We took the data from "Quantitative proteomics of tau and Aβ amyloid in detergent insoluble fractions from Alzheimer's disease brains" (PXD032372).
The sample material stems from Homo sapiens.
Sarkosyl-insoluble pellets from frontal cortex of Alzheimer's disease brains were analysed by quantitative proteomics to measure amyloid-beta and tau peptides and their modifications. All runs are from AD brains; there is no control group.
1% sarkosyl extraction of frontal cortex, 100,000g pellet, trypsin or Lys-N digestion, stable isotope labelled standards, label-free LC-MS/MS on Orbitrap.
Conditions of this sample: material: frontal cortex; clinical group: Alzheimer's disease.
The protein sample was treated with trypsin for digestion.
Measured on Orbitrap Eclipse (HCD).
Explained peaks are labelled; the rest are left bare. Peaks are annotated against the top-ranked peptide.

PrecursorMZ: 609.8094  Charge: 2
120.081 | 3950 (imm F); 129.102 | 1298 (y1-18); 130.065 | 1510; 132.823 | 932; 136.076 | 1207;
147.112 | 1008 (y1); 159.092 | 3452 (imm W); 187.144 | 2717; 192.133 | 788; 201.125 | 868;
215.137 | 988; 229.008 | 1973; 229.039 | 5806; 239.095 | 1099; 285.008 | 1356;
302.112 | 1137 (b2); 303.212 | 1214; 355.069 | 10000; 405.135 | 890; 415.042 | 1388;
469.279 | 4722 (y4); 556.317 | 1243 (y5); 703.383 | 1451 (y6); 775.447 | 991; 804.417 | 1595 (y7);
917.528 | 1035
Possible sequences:
- WDLTFSPPQK: 0.99
Formula: C58H83N13O16
Theoretical neutral mass: 1217.6081 Da
Mass error: -3.1 ppm
Share of listed intensity explained: 36%
Cleavages seen: 6 of 9
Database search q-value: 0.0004
Species: Homo sapiens
Measured neutral mass: 1217.604 Da
Residues the ladder does not order: W1-D2, P7-Q9